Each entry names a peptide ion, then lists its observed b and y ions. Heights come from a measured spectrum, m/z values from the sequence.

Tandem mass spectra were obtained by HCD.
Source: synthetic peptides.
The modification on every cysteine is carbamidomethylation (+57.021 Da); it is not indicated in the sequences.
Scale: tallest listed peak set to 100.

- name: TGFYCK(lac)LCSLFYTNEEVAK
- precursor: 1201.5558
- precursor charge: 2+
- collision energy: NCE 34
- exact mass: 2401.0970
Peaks
147.113=27 <y1>;159.076=10 <b2>;218.150=45 <y2>;306.145=100 <b3>;
317.218=36 <y3>;446.261=31 <y4>;469.208=25 <b4>;575.304=18 <y5>;
595.254=5 <b9(2+)>;689.346=34 <y6>;790.394=73 <y7>;953.457=76 <y8>;
1100.526=65 <y9>;1213.610=27 <y10>;1300.642=44 <y11>

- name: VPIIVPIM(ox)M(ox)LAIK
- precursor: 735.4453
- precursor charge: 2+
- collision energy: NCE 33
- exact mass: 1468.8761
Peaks
147.113=23 <y1>;197.128=71 <b2>;260.197=5 <y2>;310.213=70 <b3>;
331.234=6 <y3>;423.297=98 <b4>;474.766=15 <y8(2+)>;522.365=19 <b5>;
591.353=5 <y5>;948.526=100 <y8>;1047.594=33 <y9>;1160.678=15 <y10>;
1273.762=7 <y11>

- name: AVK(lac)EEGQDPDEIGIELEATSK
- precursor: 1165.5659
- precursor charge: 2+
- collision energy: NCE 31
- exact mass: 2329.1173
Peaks
147.113=12 <y1>;171.113=9 <b2>;234.145=15 <y2>;335.193=26 <y3>;
371.229=100 <b3>;406.230=34 <y4>;500.271=46 <b4>;535.272=28 <y5>;
629.314=23 <b5>;648.356=19 <y6>;686.336=15 <b6>;701.359=1 <y13(2+)>;
758.872=5 <y14(2+)>;777.399=62 <y7>;814.394=18 <b7>;822.902=3 <y15(2+)>;
890.483=2 <y8>;929.421=31 <b8>;947.504=57 <y9>;998.473=1 <b18(2+)>;
1026.474=2 <b9>;1060.589=24 <y10>;1080.513=3 <y19(2+)>;1092.513=2 <b20(2+)>;
1189.631=7 <y11>;1270.543=4 <b11>;1304.658=3 <y12>;1383.627=5 <b12>;
1401.711=94 <y13>;1440.649=2 <b13>;1516.738=16 <y14>;1644.796=3 <y15>;
1701.818=27 <y16>;1830.860=13 <y17>;1959.903=4 <y18>

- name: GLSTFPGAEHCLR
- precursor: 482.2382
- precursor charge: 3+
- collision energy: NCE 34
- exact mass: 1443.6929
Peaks
171.113=17 <b2>;175.119=23 <y1>;258.145=3 <b3>;288.203=6 <y2>;
293.150=4 <y4(2+)>;357.671=1 <y5(2+)>;393.190=7 <y6(2+)>;421.701=16 <y7(2+)>;
448.234=14 <y3>;470.227=100 <y8(2+)>;543.761=9 <y9(2+)>;585.293=23 <y4>;
714.335=12 <y5>;785.372=11 <y6>;842.394=38 <y7>;939.447=56 <y8>;
1086.515=4 <y9>

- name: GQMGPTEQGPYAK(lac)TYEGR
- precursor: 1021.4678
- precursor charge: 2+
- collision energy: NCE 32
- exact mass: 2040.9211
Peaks
175.119=41 <y1>;186.087=64 <b2>;232.140=29 <y2>;361.183=31 <y3>;
524.246=34 <y4>;625.294=88 <y5>;701.292=57 <b7>;735.847=10 <y12(2+)>;
825.410=79 <y6>;829.351=6 <b8>;834.897=96 <y14(2+)>;863.408=54 <y15(2+)>;
896.447=29 <y7>;928.928=6 <y16(2+)>;934.412=2 <b17(2+)>;1059.510=5 <y8>;
1156.563=84 <y9>;1213.585=100 <y10>;1217.526=9 <b12>;1341.643=65 <y11>;
1470.686=26 <y12>;1571.734=3 <y13>;1668.786=5 <y14>;1856.848=12 <y16>

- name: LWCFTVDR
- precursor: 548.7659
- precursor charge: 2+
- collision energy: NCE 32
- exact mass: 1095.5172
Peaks
175.119=26 <y1>;290.146=10 <y2>;300.171=32 <b2>;389.214=6 <y3>;
460.201=6 <b3>;490.262=15 <y4>;492.224=2 <y7(2+)>;637.330=34 <y5>;
708.317=1 <b5>;797.361=100 <y6>;983.440=8 <y7>

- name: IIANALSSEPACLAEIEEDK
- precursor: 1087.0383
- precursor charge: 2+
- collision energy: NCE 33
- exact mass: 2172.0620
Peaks
147.113=7 <y1>;227.175=25 <b2>;262.140=12 <y2>;298.213=12 <b3>;
391.182=6 <y3>;412.255=15 <b4>;483.293=37 <b5>;520.225=20 <y4>;
596.377=4 <b6>;633.309=24 <y5>;637.800=4 <y11(2+)>;683.409=5 <b7>;
762.352=20 <y6>;833.389=23 <y7>;946.473=10 <y8>;1106.503=11 <y9>;
1177.541=4 <y10>;1274.593=100 <y11>;1403.636=12 <y12>;1490.668=21 <y13>;
1577.700=41 <y14>;1690.784=12 <y15>;1761.821=4 <y16>;1875.864=2 <y17>

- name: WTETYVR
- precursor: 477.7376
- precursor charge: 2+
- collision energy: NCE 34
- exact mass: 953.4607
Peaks
175.119=49 <y1>;274.187=18 <y2>;288.134=4 <b2>;437.251=23 <y3>;
538.298=63 <y4>;667.341=86 <y5>;768.389=100 <y6>

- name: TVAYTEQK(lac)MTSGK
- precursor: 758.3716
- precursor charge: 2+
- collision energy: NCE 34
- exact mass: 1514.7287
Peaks
147.113=10 <y1>;201.123=100 <b2>;204.134=14 <y2>;272.160=53 <b3>;
291.166=21 <y3>;392.214=32 <y4>;435.224=3 <b4>;523.254=33 <y5>;
541.263=4 <y9(2+)>;665.314=1 <b6>;723.371=27 <y6>;793.373=7 <b7>;
851.429=20 <y7>;980.472=29 <y8>;1081.519=59 <y9>;1244.583=33 <y10>;
1315.620=48 <y11>

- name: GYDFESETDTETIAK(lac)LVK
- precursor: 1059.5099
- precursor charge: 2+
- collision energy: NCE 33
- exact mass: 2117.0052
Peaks
147.113=29 <y1>;221.092=51 <b2>;246.181=9 <y2>;336.119=100 <b3>;
359.265=25 <y3>;559.381=30 <y4>;612.230=12 <b5>;630.419=49 <y5>;
743.503=11 <y6>;844.550=23 <y7>;973.593=19 <y8>;1074.641=32 <y9>;
1189.667=37 <y10>;1290.715=41 <y11>;1419.758=24 <y12>;1506.790=37 <y13>

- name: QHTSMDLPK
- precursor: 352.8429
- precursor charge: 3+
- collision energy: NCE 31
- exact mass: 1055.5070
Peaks
122.586=1 <y2(2+)>;147.113=41 <y1>;179.128=2 <y3(2+)>;236.642=1 <y4(2+)>;
244.166=100 <y2>;266.125=8 <b2>;302.162=1 <y5(2+)>;357.250=26 <y3>;
367.172=3 <b3>;396.202=1 <y7(2+)>;454.204=24 <b4>;472.277=52 <y4>;
585.245=4 <b5>;603.317=7 <y5>;690.349=3 <y6>;700.272=2 <b6>;
791.397=2 <y7>;813.356=1 <b7>

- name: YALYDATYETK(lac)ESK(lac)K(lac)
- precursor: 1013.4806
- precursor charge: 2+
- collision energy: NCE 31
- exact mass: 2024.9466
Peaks
235.108=100 <b2>;348.192=23 <b3>;626.282=11 <b5>;635.325=11 <y4>;
697.319=7 <b6>;804.359=4 <b13(2+)>;835.441=23 <y5>;936.488=36 <y6>;
961.430=6 <b8>;1065.531=21 <y7>;1090.473=5 <b9>;1228.594=45 <y8>;
1329.642=57 <y9>;1391.637=6 <b11>;1400.679=25 <y10>;1515.706=23 <y11>;
1678.769=8 <y12>

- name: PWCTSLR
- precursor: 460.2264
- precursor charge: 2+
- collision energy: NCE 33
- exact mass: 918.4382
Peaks
175.119=15 <y1>;284.139=18 <b2>;288.203=3 <y2>;318.660=1 <y5(2+)>;
375.235=5 <y3>;411.700=1 <y6(2+)>;444.170=2 <b3>;476.283=21 <y4>;
545.218=1 <b4>;632.250=1 <b5>;636.313=100 <y5>;822.393=87 <y6>